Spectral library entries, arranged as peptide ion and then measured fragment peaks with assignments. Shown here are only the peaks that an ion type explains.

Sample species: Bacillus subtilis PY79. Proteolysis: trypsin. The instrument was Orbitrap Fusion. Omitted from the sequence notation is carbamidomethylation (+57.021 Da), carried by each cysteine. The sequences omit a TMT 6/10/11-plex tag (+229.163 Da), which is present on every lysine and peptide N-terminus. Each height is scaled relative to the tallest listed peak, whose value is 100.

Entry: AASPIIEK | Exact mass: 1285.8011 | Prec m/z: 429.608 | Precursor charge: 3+
mass/charge;Relative intensity [%];label
230.17;90;whole tag
273.21;6;a1
301.21;17;b1
344.25;6;a2
372.25;24;b2
376.28;37;y1
431.28;12;a3
441.27;40;b3-H2O
459.28;100;b3
487.31;10;y2-H2O
505.32;56;y2
528.34;4;a4
538.32;4;b4-H2O
556.33;6;b4
618.40;30;y3
641.42;19;a5
669.42;22;b5
Probability: 0.99

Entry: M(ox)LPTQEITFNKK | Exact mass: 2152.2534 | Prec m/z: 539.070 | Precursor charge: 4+
mass/charge;Relative intensity [%];label
101.07;3;Imm-Q
120.08;9;Imm-F
230.17;19;whole tag
258.11;3;int. QE
376.28;15;y1
377.21;25;b1
426.29;13;b2-CH4SO
462.30;10;a2
490.29;48;b2
624.39;5;b4-CH4SO
670.38;17;b4-H2O
688.39;11;b4
733.54;6;y2
752.45;4;b5-CH4SO
798.44;6;b5-H2O
816.45;8;b5
847.58;23;y3
881.50;8;b6-CH4SO
945.49;16;b6
994.65;41;y4
1095.69;100;y5
1208.78;38;y6
1319.81;11;y7-H2O
1337.82;25;y7
1448.86;11;y8-NH3
1465.88;9;y8
Probability: 0.99

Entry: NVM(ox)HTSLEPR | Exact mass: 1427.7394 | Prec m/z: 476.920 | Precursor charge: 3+
mass/charge;Relative intensity [%];label
110.07;35;Imm-H
158.09;5;y1-NH3
175.12;16;y1
230.17;100;whole tag
255.15;9;y2-NH3
272.17;31;y2
316.22;8;a1
344.21;17;b1
415.29;10;a2
443.28;20;b2
514.30;5;y4
526.32;24;b3-CH4SO
590.32;8;b3
601.33;11;y5
702.38;11;y6
764.43;7;b5-CH4SO
Probability: 0.99

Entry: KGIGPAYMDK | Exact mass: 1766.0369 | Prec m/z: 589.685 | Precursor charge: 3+
mass/charge;Relative intensity [%];label
136.08;16;Imm-Y
230.17;100;whole tag
376.28;78;y1
559.44;15;a1
587.43;16;b1
616.46;10;a2
622.35;29;y3
644.45;35;b2
729.54;72;a3
757.54;29;b3
785.41;25;y4
814.56;43;b4
856.45;11;y5
911.61;8;b5
953.50;16;y6
982.65;46;b6
1010.52;16;y7
1117.72;22;a7
1145.71;24;b7
1180.63;10;y9
1391.78;23;b9
Probability: 0.99